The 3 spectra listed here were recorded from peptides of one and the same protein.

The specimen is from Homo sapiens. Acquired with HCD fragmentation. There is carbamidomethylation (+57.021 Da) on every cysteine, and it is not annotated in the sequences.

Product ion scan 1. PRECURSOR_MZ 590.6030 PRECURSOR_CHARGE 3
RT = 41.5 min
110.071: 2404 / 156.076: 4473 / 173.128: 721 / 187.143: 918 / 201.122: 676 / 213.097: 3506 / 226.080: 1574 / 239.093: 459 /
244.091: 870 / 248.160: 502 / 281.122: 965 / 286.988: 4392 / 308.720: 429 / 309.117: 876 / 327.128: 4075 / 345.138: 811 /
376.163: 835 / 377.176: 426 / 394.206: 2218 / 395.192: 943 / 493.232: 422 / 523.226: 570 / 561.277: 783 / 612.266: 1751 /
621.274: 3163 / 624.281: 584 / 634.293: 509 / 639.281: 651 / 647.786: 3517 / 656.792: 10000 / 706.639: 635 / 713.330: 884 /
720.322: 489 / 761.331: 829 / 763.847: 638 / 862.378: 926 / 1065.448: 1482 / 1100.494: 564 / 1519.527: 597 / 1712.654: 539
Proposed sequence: ENTIAGANHTHTFYGH - firm, 99%
Fragment assignments: 110.071 immonium H, 156.076 y1, 213.097 y2, 226.080 b2-H2O, 244.091 b2, 327.128 b3-H2O, 345.138 b3, 376.163 y3, 523.226 y4, 612.266 y11-H2O++, 621.274 y11++, 624.281 y5, 647.786 y12-H2O++, 656.792 y12++, 713.330 y13++, 761.331 y6, 763.847 y14++, 862.378 y7

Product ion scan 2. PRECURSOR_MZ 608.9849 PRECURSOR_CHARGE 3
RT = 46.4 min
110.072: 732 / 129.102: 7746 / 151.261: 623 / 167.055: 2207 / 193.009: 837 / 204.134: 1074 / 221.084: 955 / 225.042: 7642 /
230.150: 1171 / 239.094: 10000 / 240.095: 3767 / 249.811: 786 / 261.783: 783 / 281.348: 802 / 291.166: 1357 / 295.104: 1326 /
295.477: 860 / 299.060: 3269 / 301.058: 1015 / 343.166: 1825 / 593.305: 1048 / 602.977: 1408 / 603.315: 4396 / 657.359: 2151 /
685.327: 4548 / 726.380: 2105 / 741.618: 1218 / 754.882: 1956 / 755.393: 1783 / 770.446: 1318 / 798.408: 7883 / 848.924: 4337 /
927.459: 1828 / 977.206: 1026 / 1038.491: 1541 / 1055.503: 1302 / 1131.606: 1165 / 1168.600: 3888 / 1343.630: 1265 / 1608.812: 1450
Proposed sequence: KTSGPSVIQEIHQESGK - firm, 99%
Fragment assignments: 110.072 immonium H, 129.102 y1-H2O, 204.134 y2, 230.150 b2, 291.166 y3, 343.166 y6++, 602.977 parent-H2O+++, 603.315 parent-NH3+++, 657.359 b7, 685.327 y6, 726.380 y13++, 754.882 y14++, 770.446 b8, 798.408 y7, 848.924 y16++, 927.459 y8, 1038.491 y9-NH3, 1055.503 y9, 1168.600 y10

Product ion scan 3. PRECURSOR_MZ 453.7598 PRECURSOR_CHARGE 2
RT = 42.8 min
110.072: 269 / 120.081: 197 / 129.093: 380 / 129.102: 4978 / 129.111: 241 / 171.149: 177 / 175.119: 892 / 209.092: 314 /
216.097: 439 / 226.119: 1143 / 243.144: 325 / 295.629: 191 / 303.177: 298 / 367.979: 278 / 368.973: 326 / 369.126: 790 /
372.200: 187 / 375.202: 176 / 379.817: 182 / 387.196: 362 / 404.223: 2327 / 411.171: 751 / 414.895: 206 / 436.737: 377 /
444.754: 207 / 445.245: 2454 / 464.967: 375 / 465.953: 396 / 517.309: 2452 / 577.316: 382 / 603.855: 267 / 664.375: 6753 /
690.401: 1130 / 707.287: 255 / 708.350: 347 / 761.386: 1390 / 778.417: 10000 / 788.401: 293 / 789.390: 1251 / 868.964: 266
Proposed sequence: KNFLTQR - firm, 99%
Fragment assignments: 120.081 immonium F, 175.119 y1, 226.119 b2-NH3, 243.144 b2, 303.177 y2, 372.200 b3-H2O, 375.202 int NFL, 387.196 y3-NH3, 404.223 y3, 444.754 parent-H2O++, 445.245 parent-NH3++, 517.309 y4, 664.375 y5, 761.386 y6-NH3, 778.417 y6

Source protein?
Uncharacterized protein C10orf62 (C10orf62, Q5T681).

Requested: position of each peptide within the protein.
KTSGPSVIQEIHQESGK (99-115), KNFLTQR (180-186), ENTIAGANHTHTFYGH (187-202).

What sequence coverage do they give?
The protein has 223 residues and they cover 40 of them (18%).